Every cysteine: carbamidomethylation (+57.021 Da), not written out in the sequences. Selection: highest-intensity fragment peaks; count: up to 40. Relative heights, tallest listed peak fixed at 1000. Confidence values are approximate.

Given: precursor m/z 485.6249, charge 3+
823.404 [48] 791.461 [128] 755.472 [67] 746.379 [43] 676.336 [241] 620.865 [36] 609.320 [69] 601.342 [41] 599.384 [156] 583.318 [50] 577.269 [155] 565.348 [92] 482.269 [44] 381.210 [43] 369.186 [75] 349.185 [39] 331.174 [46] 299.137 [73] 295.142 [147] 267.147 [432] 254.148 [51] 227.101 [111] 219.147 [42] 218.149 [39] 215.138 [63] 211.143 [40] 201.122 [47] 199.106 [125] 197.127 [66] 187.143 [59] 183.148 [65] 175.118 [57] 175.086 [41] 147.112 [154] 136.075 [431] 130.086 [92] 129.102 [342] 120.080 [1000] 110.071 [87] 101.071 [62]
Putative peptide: VPEPLKPTVISFK - highly likely
Modifications: none | Mass error: -1.1 ppm | Share of listed intensity explained: 39% | Bonds covered: 5 of 12 | Neutral mass: 1453.853 Da | Order taken from the database: V1-P2, P4-K6, P7-I10, S11-F12
Ion assignments: {"120.080": "imm. F", "129.102": "y1-18", "130.086": "y1-17", "147.112": "y1", "197.127": "b2", "381.210": "y3", "565.348": "y10^2+", "620.865": "y11-18^2+", "791.461": "y7"}

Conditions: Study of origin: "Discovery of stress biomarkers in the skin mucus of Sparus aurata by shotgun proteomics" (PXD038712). Sample from Sparus aurata. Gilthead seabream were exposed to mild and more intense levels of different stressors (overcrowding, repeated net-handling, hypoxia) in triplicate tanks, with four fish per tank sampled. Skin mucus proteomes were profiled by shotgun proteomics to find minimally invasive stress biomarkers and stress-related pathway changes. Recorded for this sample: material: skin mucus; treatment: hypoxia. The peptides come from proteins digested with trypsin. These spectra were measured on Q Exactive.